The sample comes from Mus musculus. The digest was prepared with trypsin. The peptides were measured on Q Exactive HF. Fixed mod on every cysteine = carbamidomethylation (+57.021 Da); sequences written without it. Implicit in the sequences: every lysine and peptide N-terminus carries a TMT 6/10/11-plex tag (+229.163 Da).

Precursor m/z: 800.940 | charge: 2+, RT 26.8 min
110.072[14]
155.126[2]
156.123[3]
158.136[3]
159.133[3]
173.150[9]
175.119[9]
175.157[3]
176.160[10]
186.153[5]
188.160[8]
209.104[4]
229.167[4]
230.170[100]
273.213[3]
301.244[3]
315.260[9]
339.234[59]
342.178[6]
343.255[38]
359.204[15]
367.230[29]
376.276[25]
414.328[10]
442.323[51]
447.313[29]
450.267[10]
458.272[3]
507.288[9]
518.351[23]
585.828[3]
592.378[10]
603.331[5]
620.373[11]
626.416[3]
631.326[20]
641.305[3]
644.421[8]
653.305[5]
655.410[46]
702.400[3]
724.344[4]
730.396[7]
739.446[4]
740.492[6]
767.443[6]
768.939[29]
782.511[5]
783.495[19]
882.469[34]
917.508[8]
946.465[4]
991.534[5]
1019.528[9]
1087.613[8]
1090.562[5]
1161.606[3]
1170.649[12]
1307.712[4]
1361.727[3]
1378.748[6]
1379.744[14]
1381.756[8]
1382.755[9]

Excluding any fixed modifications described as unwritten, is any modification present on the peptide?
Yes. Mods: oxidation on M2.

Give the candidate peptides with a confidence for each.
HM(ox)GLFDHAAK
Match confidence: high

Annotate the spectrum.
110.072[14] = imm. H
155.126[2] = unknown
156.123[3] = unknown
158.136[3] = unknown
159.133[3] = unknown
173.150[9] = unknown
175.119[9] = unknown
175.157[3] = unknown
176.160[10] = unknown
186.153[5] = unknown
188.160[8] = unknown
209.104[4] = unknown
229.167[4] = unknown
230.170[100] = tag ion
273.213[3] = unknown
301.244[3] = unknown
315.260[9] = unknown
339.234[59] = a1
342.178[6] = unknown
343.255[38] = unknown
359.204[15] = unknown
367.230[29] = b1
376.276[25] = y1
414.328[10] = unknown
442.323[51] = unknown
447.313[29] = y2
450.267[10] = b2-64
458.272[3] = unknown
507.288[9] = y7-17^2
518.351[23] = y3
585.828[3] = unknown
592.378[10] = unknown
603.331[5] = unknown
620.373[11] = b4-64
626.416[3] = unknown
631.326[20] = unknown
641.305[3] = unknown
644.421[8] = unknown
653.305[5] = unknown
655.410[46] = y4
702.400[3] = unknown
724.344[4] = unknown
730.396[7] = unknown
739.446[4] = unknown
740.492[6] = unknown
767.443[6] = b5-64
768.939[29] = prec-64^2
782.511[5] = unknown
783.495[19] = unknown
882.469[34] = b6-64
917.508[8] = y6
946.465[4] = b6
991.534[5] = unknown
1019.528[9] = b7-64
1087.613[8] = y8
1090.562[5] = b8-64
1161.606[3] = b9-64
1170.649[12] = y9-64
1307.712[4] = unknown
1361.727[3] = unknown
1378.748[6] = unknown
1379.744[14] = unknown
1381.756[8] = unknown
1382.755[9] = unknown